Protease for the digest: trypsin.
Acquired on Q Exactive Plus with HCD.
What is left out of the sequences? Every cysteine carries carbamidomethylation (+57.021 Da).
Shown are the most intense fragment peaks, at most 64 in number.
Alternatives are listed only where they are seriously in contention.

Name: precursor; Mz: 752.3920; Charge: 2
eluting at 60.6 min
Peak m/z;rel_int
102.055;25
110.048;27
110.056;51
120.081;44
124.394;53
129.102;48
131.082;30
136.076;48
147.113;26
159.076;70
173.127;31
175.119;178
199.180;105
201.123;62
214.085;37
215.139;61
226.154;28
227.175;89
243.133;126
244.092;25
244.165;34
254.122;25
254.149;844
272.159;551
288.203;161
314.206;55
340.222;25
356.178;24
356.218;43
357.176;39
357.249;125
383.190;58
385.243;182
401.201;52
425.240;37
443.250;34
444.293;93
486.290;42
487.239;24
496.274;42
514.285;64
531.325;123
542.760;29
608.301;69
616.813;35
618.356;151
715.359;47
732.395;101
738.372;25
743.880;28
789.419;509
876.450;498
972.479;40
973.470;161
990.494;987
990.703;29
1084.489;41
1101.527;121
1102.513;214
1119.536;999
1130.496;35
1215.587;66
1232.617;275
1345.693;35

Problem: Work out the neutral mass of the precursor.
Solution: M = (m/z − 1.00728) × 2 = 1502.769 Da.

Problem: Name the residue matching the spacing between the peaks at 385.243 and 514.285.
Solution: That is a gap of 129.042, so it matches glutamate (E) (residue mass 129.043).

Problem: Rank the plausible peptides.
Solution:
1. ASLLENSGNSSGVLR (prob. 0.99)

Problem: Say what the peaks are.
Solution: imm E = 102.055; a2 = 131.082; b2 = 159.076; int(SL-28) = 173.127; y1 = 175.119; int(LL-28) = 199.180; int(SL) = 201.123; int(LE-28) = 215.139; int(LL) = 227.175; int(LE) = 243.133; int(EN) = 244.092; a3 = 244.165; b3-18 = 254.149; b3 = 272.159; y2 = 288.203; int(SLL) = 314.206; int(LLE) = 356.218; int(LEN) = 357.176; a4 = 357.249; b4 = 385.243; int(SLLE) = 443.250; y4 = 444.293; a5 = 486.290; y10-17^2 = 487.239; b5-18 = 496.274; b5 = 514.285; y5 = 531.325; y12-17^2 = 608.301; y12^2 = 616.813; y6 = 618.356; b7 = 715.359; y7 = 732.395; p-17^2 = 743.880; y8 = 789.419; y9 = 876.450; y10-18 = 972.479; y10 = 990.494; y11-18 = 1101.527; y11-17 = 1102.513; y11 = 1119.536; y12-17 = 1215.587; y12 = 1232.617; y13 = 1345.693

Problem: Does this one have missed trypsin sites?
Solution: No missed sites.